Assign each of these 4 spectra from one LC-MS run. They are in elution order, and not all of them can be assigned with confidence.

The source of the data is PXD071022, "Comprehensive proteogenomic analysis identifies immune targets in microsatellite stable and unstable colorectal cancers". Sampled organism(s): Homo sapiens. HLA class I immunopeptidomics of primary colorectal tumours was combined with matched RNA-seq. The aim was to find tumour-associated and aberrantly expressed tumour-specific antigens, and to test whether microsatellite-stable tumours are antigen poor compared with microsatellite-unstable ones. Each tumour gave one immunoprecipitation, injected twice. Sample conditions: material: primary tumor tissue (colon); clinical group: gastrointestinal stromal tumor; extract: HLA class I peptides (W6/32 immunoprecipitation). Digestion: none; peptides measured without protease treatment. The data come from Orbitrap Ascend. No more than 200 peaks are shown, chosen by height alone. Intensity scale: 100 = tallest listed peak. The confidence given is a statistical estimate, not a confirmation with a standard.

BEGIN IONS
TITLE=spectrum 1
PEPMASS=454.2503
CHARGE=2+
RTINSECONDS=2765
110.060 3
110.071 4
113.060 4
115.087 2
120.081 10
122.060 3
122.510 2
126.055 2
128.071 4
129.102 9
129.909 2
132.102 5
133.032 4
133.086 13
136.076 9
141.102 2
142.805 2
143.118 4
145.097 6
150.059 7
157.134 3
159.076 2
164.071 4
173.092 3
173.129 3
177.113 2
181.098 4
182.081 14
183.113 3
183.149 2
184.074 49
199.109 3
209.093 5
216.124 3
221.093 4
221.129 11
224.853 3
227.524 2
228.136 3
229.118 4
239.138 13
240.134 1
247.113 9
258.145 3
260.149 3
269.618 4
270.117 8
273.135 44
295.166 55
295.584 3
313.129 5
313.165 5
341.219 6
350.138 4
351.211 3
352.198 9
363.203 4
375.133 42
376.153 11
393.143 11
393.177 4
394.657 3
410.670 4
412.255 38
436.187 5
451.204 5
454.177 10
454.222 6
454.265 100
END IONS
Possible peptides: unknown

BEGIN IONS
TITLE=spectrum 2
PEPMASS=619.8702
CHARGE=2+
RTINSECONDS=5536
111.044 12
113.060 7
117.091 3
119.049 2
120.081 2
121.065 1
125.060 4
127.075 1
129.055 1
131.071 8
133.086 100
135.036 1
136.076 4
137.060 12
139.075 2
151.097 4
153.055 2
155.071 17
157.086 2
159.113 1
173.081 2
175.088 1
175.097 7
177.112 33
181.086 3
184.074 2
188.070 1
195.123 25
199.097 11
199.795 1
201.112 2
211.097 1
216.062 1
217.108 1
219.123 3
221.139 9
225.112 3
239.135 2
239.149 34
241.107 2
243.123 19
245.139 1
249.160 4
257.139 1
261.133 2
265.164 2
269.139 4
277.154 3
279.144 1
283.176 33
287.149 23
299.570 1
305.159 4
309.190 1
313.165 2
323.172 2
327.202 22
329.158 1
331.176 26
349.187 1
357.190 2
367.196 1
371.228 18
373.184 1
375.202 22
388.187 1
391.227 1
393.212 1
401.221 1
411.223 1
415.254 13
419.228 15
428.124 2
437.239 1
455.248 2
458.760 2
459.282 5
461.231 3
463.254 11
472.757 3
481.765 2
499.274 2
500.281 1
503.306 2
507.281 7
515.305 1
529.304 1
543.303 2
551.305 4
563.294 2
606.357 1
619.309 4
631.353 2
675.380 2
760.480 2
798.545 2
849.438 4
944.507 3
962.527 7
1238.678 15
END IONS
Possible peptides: unknown

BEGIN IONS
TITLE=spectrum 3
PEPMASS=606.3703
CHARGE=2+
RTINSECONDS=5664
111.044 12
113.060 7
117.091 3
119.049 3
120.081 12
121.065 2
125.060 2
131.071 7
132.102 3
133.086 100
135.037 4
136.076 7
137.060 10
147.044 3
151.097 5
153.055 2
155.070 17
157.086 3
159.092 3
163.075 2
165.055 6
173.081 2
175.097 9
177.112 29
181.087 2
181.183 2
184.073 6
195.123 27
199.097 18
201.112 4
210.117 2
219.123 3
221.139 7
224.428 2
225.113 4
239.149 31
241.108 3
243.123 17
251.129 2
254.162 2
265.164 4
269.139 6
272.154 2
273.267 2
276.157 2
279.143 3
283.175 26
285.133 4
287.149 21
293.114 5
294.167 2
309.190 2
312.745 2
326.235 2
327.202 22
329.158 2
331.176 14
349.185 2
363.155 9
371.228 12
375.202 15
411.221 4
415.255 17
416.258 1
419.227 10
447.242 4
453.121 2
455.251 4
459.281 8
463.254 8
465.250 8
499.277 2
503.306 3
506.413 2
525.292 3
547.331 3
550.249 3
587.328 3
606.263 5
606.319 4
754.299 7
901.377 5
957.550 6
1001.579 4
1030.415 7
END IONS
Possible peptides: no reliable match

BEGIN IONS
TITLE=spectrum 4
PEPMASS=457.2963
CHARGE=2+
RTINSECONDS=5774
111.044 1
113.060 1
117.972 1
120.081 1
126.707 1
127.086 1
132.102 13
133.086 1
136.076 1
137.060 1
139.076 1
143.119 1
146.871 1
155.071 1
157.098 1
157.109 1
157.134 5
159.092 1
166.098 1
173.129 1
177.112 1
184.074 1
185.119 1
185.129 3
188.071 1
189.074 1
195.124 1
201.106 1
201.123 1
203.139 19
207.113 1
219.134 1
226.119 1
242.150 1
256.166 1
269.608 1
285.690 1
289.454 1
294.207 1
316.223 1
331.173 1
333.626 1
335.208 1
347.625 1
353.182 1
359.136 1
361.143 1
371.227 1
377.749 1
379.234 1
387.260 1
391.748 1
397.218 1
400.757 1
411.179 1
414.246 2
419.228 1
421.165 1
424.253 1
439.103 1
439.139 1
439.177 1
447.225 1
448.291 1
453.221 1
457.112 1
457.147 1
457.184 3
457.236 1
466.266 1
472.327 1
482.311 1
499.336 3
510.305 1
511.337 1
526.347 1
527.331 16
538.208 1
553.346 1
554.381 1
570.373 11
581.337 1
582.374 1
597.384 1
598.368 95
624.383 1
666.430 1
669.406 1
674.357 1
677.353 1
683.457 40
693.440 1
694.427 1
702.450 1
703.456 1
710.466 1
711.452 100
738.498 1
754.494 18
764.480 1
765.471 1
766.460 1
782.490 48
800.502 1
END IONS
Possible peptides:
  RSLGLALAL, probability 65%
  VARSLALAL, probability 15%
The fragments do not clearly separate these candidates.
Peak annotations, taking the likeliest candidate: 711.452 is b(7), 598.368 is b(6), 782.490 is b(8), 683.457 is a(7), 203.139 is y(2), 754.494 is a(8), 527.331 is b(5), 132.102 is y(1), 570.373 is a(6), 185.129 is y(2)-H2O, 499.336 is a(5), 414.246 is b(4), 581.337 is b(6)-NH3, 694.427 is b(7)-NH3, 448.291 is precursor-H2O++, 510.305 is b(5)-NH3, 173.129 is internal-SL-CO, 316.223 is y(3), 256.166 is internal-ALA, 391.748 is b(8)++, 693.440 is b(7)-H2O, 371.227 is internal-SLGL, 764.480 is b(8)-H2O, 397.218 is b(4)-NH3, 387.260 is y(4), 201.123 is internal-SL, 242.150 is internal-GLA